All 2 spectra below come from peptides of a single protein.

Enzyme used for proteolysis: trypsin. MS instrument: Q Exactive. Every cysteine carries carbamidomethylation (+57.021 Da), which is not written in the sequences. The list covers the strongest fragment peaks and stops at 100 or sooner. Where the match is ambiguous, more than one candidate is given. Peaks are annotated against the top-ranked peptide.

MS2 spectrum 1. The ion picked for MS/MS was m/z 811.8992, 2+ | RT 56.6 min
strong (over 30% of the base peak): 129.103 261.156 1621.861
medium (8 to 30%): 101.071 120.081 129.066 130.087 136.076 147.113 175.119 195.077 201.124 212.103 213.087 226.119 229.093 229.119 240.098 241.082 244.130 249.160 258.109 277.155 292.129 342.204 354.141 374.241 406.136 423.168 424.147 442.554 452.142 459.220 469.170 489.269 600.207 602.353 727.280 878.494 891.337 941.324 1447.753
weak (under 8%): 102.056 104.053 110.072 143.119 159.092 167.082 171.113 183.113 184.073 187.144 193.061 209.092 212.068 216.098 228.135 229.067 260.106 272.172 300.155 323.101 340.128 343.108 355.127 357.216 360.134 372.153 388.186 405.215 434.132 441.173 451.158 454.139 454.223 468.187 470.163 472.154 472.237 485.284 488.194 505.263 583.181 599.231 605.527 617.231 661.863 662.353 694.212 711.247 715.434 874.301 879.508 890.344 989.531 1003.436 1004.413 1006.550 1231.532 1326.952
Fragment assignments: 147.11 [y1 +K], 261.16 [y2 +N], 374.24 [y3 +L], 489.27 [y4 +D], 602.35 [y5 +L], 715.43 [y6 +I], 878.49 [y7 +Y], 1006.55 [y8 +Q], 258.11 [b2 +QE], 372.15 [b3 +N], 617.23 [b5 +NM], 129.10 [y1-H2O], 130.09 [y1-NH3], 244.13 [y2-NH3], 357.22 [y3-NH3], 472.24 [y4-NH3], 989.53 [y8-NH3], 240.10 [b2-H2O], 241.08 [b2-NH3], 354.14 [b3-H2O], 355.13 [b3-NH3], 468.19 [b4-H2O], 469.17 [b4-NH3], 599.23 [b5-H2O], 600.21 [b5-NH3], 727.28 [b6-H2O], 890.34 [b7-H2O], 891.34 [b7-NH3], 1003.44 [b8-H2O], 1004.41 [b8-NH3], 1231.53 [b10-H2O], 101.07 [a1], 201.12 [LD-CO internal], 228.14 [LN internal], 229.09 [NN internal], 229.12 [LD internal], 249.16 [YI-CO internal], 260.11 [MQ internal], 277.16 [YI internal], 292.13 [QY internal], 342.20 [ILD internal], 360.13 [NNM internal], 405.22 [QYI internal], 423.17 [MQY internal], 488.19 [NNMQ internal], 505.26 [YILD internal], 102.06 [imm. E], 104.05 [imm. M], 136.08 [imm. Y]
Proposed peptide: QENNMQYILDLNK
Est. probability: 99%
Other possibilities: none found

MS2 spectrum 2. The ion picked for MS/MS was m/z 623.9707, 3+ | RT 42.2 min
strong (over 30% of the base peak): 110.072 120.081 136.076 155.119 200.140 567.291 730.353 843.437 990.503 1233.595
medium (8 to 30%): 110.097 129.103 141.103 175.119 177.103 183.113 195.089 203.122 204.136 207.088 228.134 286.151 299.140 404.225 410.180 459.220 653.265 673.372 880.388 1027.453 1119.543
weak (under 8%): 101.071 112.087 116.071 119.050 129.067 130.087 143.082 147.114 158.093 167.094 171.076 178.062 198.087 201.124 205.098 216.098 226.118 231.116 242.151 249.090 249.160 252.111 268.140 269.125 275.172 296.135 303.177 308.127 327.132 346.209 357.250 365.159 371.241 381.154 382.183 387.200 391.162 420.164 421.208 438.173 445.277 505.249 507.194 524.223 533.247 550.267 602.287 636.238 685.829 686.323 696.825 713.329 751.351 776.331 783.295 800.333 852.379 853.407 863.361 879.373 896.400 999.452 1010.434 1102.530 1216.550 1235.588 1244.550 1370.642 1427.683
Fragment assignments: 175.12 [y1 +R], 303.18 [y2 +Q], 404.23 [y3 +T], 567.29 [y4 +Y], 730.35 [y5 +Y], 843.44 [y6 +I], 990.50 [y7 +F], 1119.54 [y8 +E], 1233.60 [y9 +N], 1370.64 [y10 +H], 685.83 [y10(2+)], 1427.68 [y11 +G], 228.13 [b2 +NI], 751.35 [b7], 880.39 [b8 +E], 1027.45 [b9 +F], 158.09 [y1-NH3], 286.15 [y2-NH3], 387.20 [y3-NH3], 550.27 [y4-NH3], 713.33 [y5-NH3], 1102.53 [y8-NH3], 1216.55 [y9-NH3], 863.36 [b8-NH3], 1010.43 [b9-NH3], 200.14 [a2], 167.09 [GH-CO internal], 195.09 [GH internal], 198.09 [NT-H2O internal], 216.10 [NT internal], 252.11 [HN internal], 296.14 [TGH internal], 299.14 [YY-CO internal], 327.13 [YY internal], 381.15 [HNE internal], 391.16 [NEF internal], 410.18 [NTGH internal], 438.17 [GHNE internal], 101.07 [imm. Q], 110.07 [imm. H], 112.09 [imm. R-NH3], 120.08 [imm. F], 136.08 [imm. Y]
Proposed peptide: NINTGHNEFIYYTQR
Est. probability: 99%
Other possibilities: none found

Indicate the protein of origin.
Uracil phosphoribosyltransferase (upp, A0A0B7GS01, Treponema phagedenis).

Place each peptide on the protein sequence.
NINTGHNEFIYYTQR (101-115), QENNMQYILDLNK (208-220).

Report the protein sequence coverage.
Out of 354 residues, 28; that is 8%.